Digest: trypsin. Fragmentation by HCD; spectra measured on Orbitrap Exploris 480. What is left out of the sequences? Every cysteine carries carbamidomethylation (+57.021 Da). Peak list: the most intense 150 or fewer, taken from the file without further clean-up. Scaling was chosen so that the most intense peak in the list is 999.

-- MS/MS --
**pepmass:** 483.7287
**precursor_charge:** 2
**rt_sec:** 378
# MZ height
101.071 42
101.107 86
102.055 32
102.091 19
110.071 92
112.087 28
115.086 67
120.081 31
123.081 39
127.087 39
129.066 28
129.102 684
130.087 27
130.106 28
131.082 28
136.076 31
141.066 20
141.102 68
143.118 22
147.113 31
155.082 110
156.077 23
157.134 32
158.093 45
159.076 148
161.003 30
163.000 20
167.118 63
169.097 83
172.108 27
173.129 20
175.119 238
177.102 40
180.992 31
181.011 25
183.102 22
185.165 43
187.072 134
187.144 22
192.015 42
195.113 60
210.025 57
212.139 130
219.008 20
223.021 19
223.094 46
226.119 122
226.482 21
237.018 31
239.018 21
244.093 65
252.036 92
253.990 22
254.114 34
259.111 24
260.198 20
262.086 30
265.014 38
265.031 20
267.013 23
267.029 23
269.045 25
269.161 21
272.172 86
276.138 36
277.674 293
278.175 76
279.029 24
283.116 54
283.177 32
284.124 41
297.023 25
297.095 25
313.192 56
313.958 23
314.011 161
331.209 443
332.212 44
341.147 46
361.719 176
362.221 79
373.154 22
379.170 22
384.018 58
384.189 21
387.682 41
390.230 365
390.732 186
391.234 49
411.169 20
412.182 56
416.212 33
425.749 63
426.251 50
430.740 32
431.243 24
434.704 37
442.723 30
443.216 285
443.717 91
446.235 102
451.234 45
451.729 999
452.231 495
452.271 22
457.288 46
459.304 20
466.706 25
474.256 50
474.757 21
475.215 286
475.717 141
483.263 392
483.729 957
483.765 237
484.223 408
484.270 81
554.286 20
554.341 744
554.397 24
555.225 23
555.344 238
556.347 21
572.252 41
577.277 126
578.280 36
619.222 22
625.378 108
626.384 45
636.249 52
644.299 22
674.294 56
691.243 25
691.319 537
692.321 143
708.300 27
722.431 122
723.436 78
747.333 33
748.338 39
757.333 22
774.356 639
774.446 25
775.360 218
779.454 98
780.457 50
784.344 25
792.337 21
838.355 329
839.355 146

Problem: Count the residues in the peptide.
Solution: Residues: 8.

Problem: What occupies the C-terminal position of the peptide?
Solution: The residue is arginine (R).

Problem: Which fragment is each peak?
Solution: y1 175.119, y3 331.209, y4 446.235, y5 577.277, y6 691.319, y7 838.355, b2 276.138, b5 636.249, b7 792.337, y1-NH3 158.093, y6-NH3 674.294, y7-CH4SO 774.356, y7-NH3++ 411.169, b2-CH4SO 212.139, b2-NH3 259.111, b3-NH3 373.154, b5-CH4SO 572.252, b5-NH3 619.222, a1 101.107, precursor-CH4SO++ 451.729, precursor-NH3++ 475.215, precursor++ 483.729, R-NH3 immonium 112.087, y3 13C 332.212, precursor-CH4SO++ 13C 452.231, precursor-NH3++ 13C 475.717, y5 13C 578.280, y6 13C 692.321, y7-CH4SO 13C 775.360, y7 13C 839.355

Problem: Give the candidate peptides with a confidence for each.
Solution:
1. KM[+15.9949]NMDGVR (near certain, 99%)

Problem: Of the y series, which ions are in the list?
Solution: y1, y3, y4, y5, y6 and y7.

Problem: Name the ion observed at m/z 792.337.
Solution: Ion b7 is the peak at m/z 792.337: the first 7 residues (KMNMDGV), charge 1+.

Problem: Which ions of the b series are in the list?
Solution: b2, b5 and b7.